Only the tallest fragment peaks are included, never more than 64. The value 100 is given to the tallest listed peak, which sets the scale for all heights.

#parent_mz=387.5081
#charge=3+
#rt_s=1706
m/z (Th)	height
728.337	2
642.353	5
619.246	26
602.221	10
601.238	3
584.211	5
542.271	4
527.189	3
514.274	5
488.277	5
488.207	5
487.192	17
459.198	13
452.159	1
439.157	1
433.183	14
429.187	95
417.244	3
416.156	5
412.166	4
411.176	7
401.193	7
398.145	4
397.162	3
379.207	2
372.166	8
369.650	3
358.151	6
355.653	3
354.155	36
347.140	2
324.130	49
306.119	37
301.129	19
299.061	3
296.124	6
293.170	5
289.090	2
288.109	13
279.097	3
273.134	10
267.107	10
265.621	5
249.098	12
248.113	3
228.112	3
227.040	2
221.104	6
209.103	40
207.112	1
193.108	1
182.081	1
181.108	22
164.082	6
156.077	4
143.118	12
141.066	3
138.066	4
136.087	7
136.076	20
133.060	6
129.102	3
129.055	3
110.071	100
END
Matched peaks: y1 (133.060), y2 (296.124), y3 (433.183), y5 (619.246), b2 (209.103), b3 (372.166), b4 (429.187), b5 (542.271), b7 (728.337), y2-NH3 (279.097), y3-NH3 (416.156), y5-H2O (601.238), y5-NH3 (602.221), y6-NH3^2 (358.151), b3-H2O (354.155), b4-H2O (411.176), a2 (181.108), a4 (401.193), a5 (514.274), internal EH-H2O (249.098), internal EH (267.107), internal HY-CO (273.134), internal HY (301.129), internal GEH-H2O (306.119), internal GEH (324.130), internal GEHY (487.192), immonium H (110.071), immonium Y (136.076)
Peptide: HAYGLGEHYN (confidence 99%)
Calculated monoisotopic mass: 1159.5047 Da
Protein: Deubiquitinase OTUD6B (OTUD6B, Q8N6M0)
Species: Homo sapiens
Order not shown by the fragments: H1-A2, G6-E7

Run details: Derived from Homo sapiens. Fragmentation type: HCD.